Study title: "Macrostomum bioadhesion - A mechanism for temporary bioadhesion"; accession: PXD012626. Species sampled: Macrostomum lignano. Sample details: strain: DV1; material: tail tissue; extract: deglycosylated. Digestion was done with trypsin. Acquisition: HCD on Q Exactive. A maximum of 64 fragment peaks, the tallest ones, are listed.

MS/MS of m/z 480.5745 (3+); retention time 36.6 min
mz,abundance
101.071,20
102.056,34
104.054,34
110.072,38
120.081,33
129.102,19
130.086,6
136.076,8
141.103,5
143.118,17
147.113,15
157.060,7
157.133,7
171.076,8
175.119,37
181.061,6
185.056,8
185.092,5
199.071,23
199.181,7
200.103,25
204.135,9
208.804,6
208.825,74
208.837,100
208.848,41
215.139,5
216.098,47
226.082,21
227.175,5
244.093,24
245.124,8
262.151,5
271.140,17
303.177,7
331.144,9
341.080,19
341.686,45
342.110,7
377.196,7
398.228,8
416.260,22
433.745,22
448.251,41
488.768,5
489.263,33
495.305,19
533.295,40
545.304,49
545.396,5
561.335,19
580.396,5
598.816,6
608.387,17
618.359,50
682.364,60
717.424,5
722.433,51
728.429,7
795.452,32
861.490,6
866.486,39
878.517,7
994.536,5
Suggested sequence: NEMAQALHEIQR
ID confidence: high, 99%
Next best: nothing close
Formula: C59H98N20O20S
Monoisotopic mass: 1438.6987 Da
Precursor mass error: +2.1 ppm
Share of listed intensity explained: 50%
Precursor neutral mass: 1438.702 Da
Peak annotations:
101.071 → Q immonium
102.056 → E immonium
104.054 → M immonium
110.072 → H immonium
175.119 → y1
200.103 → AQ internal
216.098 → a2
226.082 → b2-H2O
244.093 → b2
271.140 → AQA internal
303.177 → y2
331.144 → MAQ internal
341.686 → y5++
398.228 → y6++
416.260 → y3
433.745 → y7++
488.768 → y8-H2O++
489.263 → y8-NH3++
533.295 → y9++
545.304 → y4
598.816 → y10++
682.364 → y5
795.452 → y6
866.486 → y7
994.536 → y8